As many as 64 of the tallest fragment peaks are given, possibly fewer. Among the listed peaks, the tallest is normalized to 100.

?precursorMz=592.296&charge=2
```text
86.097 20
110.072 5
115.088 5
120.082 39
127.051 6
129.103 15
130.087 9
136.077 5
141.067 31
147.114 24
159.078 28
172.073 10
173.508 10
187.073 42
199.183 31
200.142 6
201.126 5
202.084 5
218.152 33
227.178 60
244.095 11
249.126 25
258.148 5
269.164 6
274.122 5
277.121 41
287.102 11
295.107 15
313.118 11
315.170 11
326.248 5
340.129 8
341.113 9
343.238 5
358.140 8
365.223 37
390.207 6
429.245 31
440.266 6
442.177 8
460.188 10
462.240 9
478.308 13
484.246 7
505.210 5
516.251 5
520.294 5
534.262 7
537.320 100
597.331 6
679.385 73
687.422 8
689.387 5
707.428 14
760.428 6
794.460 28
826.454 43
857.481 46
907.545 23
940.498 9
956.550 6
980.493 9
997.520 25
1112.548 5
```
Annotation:
* 86.10 = L/I immonium
* 120.08 = F immonium
* 129.10 = y1-H2O
* 130.09 = y1-NH3
* 147.11 = y1
* 159.08 = a2
* 172.07 = int GN
* 187.07 = b2
* 200.14 = y2-H2O
* 201.13 = y2-NH3
* 202.08 = int SN
* 218.15 = y2
* 244.10 = b3
* 287.10 = int DGN
* 315.17 = int SNL
* 340.13 = b4-H2O
* 341.11 = b4-NH3
* 358.14 = b4
* 365.22 = y3
* 462.24 = y8-NH3²⁺
* 478.31 = y4
* 505.21 = b5
* 679.39 = y6
* 826.45 = y7
* 940.50 = y8
* 980.49 = y9-NH3
* 997.52 = y9
* 1112.55 = y10
Matches:
  ADGNFSNLFAK 99%
Formula: C53H78N14O17
Matched intensity: 47%
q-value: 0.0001
Taxon: Saccharomyces cerevisiae
Observed mass: 1182.577 Da

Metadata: This one is from Saccharomyces cerevisiae. Conditions of this sample: method: nano C18 LC, Orbitrap Fusion DDA, label-free. Digestion was done with trypsin. For these spectra the fragmentation method was HCD.